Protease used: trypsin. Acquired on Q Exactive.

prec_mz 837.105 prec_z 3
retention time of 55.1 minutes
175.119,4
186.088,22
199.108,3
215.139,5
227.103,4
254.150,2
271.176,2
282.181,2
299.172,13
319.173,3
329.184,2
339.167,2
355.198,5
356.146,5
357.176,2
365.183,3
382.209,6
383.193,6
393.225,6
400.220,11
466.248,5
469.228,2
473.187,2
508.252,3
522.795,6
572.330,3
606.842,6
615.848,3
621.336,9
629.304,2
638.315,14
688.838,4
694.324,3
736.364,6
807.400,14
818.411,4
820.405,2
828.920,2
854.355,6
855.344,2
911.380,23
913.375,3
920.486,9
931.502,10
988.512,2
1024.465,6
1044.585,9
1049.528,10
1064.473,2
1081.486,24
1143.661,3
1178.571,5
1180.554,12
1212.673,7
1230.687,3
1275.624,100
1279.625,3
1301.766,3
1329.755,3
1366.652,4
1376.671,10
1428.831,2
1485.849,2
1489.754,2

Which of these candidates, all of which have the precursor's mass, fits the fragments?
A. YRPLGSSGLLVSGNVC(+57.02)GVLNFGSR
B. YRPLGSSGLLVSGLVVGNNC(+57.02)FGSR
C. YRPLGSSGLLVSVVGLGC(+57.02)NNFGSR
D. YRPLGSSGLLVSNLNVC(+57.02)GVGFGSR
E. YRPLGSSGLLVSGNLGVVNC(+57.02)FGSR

Result: C, YRPLGSSGLLVSVVGLGC(+57.02)NNFGSR. b and y ions matched to peaks: 13 for A, 15 for B, 21 for C, 13 for D and 13 for E.

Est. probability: 99%
Assignments: y1 (175.119), y3 (319.173), internal PLGS (355.198), b10++ (522.795), b11++ (572.330), b12-H2O++ (606.842), b12++ (615.848), y6 (694.324), b8 (818.411), y7 (854.355), y8 (911.380), b9 (931.502), y9 (1024.465), b10 (1044.585), y10 (1081.486), b11 (1143.661), y11 (1180.554), b12-H2O (1212.673), b12 (1230.687), y12 (1279.625), a13 (1301.766), b13 (1329.755), y13 (1366.652), b14 (1428.831), b15 (1485.849)
Probably co-isolated: ANLTPEEIADLDFAR [z=2] - b2 (186.088), b3 (299.172), y3 (393.225), b4 (400.220), y4 (508.252), y5 (621.336), y6 (736.364), y7 (807.400), y8 (920.486), y9 (1049.528), y10 (1178.571), y11 (1275.624), y12 (1376.671), y13 (1489.754)